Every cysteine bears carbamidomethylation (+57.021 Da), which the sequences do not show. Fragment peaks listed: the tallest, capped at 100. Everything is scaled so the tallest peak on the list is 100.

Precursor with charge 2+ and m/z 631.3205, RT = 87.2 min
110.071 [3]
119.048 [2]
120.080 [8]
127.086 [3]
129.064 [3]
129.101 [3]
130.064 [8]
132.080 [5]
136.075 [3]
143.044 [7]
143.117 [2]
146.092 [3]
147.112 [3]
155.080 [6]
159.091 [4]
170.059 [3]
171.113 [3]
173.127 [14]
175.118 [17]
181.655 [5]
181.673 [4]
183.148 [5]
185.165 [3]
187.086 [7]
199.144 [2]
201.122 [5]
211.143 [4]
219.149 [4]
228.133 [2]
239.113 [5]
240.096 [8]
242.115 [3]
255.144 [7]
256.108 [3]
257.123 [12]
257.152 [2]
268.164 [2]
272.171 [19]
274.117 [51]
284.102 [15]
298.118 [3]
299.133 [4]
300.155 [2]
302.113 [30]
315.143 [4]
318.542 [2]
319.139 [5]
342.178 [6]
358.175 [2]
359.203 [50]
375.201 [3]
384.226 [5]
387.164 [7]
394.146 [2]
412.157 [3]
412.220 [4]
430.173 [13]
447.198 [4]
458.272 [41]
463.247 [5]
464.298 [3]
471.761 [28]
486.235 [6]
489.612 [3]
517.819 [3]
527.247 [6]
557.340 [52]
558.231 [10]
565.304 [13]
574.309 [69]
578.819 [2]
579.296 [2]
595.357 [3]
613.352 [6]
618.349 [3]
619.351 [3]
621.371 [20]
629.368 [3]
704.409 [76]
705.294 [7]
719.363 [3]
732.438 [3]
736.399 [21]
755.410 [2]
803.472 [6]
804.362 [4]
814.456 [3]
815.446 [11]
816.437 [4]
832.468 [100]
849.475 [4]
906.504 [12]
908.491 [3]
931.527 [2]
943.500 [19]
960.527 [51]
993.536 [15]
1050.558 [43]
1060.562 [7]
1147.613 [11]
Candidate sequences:
1. DWQQFVVSPR - near certain, 99%
Modifications: none; Elemental formula: C58H84N16O16; Calculated monoisotopic mass: 1260.6251 Da; Explained intensity: 58%; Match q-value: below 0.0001; Species: Mycobacterium tuberculosis
Explained peaks: 120.08 -> imm(F), 159.09 -> imm(W), 175.12 -> y1, 199.14 -> int(VV), 255.14 -> y2-NH3, 257.12 -> int(QQ), 272.17 -> y2, 274.12 -> a2, 284.10 -> b2-H2O, 302.11 -> b2, 315.14 -> int(WQ), 342.18 -> y3-NH3, 359.20 -> y3, 375.20 -> int(QFV), 412.16 -> b3-H2O, 430.17 -> b3, 458.27 -> y4, 471.76 -> y8-H2O^2, 557.34 -> y5, 558.23 -> b4, 704.41 -> y6, 705.29 -> b5, 804.36 -> b6, 814.46 -> y7-H2O, 815.45 -> y7-NH3, 832.47 -> y7, 943.50 -> y8-NH3, 960.53 -> y8
Probably co-isolated: IPGSGIDYGLLR/2 at m/z 630.85, with 211.14 -> b2, 268.16 -> b3, 412.22 -> b5, 621.37 -> y5, 736.40 -> y6, 906.50 -> y8, 993.54 -> y9, 1050.56 -> y10, 1147.61 -> y11

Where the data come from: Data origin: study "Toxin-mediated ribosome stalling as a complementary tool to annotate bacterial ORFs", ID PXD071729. Species: Mycobacterium tuberculosis H37Rv. Digestion of the proteins employed trypsin. The spectra were recorded on Orbitrap Eclipse.